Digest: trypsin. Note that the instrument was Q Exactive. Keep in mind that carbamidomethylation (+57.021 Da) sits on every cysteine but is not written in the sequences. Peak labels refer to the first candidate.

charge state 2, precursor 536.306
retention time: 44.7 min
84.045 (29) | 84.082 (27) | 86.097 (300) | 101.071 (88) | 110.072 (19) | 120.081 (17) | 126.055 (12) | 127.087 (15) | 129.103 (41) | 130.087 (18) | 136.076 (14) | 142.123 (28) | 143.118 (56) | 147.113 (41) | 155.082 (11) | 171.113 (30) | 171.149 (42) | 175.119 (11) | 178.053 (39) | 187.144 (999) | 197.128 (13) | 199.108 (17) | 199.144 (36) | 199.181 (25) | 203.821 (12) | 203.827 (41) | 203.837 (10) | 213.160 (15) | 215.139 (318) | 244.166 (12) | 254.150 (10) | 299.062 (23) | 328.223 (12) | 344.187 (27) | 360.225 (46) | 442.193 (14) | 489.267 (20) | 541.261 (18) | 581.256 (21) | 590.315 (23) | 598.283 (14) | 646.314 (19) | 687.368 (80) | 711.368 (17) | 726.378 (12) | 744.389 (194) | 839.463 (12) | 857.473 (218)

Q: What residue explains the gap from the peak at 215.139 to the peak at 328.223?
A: Spacing 113.084 -> leucine or isoleucine (L/I), residue mass 113.084.

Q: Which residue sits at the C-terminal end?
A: Lysine, symbol K.

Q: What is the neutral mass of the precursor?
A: By the relation M = (m/z − 1.00728) × 2, M is 1070.597 Da.

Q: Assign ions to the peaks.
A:
imm. E-H2O	84.045
imm. K-NH3	84.082
imm. L/I	86.097
internal GP-CO	127.087
y1-H2O	129.103
y1-NH3	130.087
internal LG-CO	143.118
y1	147.113
internal GP	155.082
internal LG	171.113
a2	187.144
b2-H2O	197.128
internal PT	199.108
b2	215.139
b3	328.223
y6++	344.187
y3	360.225
internal PTEN	442.193
y4	489.267
internal PTENV	541.261
y5	590.315
y6	687.368
y7-H2O	726.378
y7	744.389
y8-H2O	839.463
y8	857.473

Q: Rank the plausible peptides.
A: TILGPTENVK
Assignment confidence: 99%

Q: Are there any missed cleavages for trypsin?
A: Count: 0.

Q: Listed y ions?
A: y1, y3, y4, y5, y6, y7 and y8.

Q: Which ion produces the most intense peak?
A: Ion a2 is the peak at m/z 187.144: the first 2 residues (TI), charge 1+, minus CO.